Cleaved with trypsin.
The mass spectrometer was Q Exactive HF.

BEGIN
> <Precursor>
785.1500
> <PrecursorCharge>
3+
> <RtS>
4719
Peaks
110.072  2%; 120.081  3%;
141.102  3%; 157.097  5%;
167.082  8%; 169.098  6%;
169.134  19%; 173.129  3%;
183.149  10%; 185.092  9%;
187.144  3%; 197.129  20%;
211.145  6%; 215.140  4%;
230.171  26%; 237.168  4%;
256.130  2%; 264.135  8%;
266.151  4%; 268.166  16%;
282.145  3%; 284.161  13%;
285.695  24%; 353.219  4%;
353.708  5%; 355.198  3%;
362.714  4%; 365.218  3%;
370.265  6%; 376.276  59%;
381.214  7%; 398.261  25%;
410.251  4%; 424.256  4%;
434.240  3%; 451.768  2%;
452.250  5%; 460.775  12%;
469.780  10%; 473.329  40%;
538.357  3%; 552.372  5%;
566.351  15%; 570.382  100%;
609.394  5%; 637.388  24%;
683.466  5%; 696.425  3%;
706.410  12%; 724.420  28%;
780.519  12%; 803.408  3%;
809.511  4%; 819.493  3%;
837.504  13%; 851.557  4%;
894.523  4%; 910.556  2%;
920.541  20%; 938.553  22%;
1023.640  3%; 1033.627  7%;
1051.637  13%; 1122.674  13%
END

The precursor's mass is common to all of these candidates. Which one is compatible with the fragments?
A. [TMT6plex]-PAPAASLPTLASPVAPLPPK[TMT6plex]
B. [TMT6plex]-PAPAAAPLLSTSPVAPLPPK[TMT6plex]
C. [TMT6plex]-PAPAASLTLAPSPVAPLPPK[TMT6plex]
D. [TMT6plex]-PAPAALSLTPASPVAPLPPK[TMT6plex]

C. The matched b and y ions number 13 for A, 11 for B, 16 for C and 13 for D.

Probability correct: 99%
Assigned peaks: 141.102: internal-AP-CO; 157.097: internal-PS-CO; 167.082: internal-PS-H2O; 169.098: internal-AP; 169.134: internal-PV-CO; 183.149: internal-PL-CO; 185.092: internal-PS; 187.144: internal-LT-CO; 197.129: internal-PV; 211.145: internal-PL; 215.140: internal-LT; 230.171: tag ion; 237.168: y2^2; 256.130: internal-APS; 264.135: internal-PSP-H2O; 266.151: internal-SPV-H2O; 268.166: internal-PVA; 282.145: internal-PSP; 284.161: internal-SPV; 285.695: y3^2; 355.198: internal-SPVA; 365.218: internal-PVAP; 370.265: a2; 376.276: y1; 381.214: internal-PSPV; 398.261: b2; 452.250: internal-PSPVA; 473.329: y2; 538.357: a4; 552.372: y3-H2O; 566.351: b4; 570.382: y3; 609.394: a5; 637.388: b5; 683.466: y4; 696.425: a6; 706.410: b6-H2O; 724.420: b6; 780.519: y5; 809.511: a7; 819.493: b7-H2O; 837.504: b7; 851.557: y6; 910.556: a8; 920.541: b8-H2O; 938.553: b8; 1023.640: a9; 1033.627: b9-H2O; 1051.637: b9; 1122.674: b10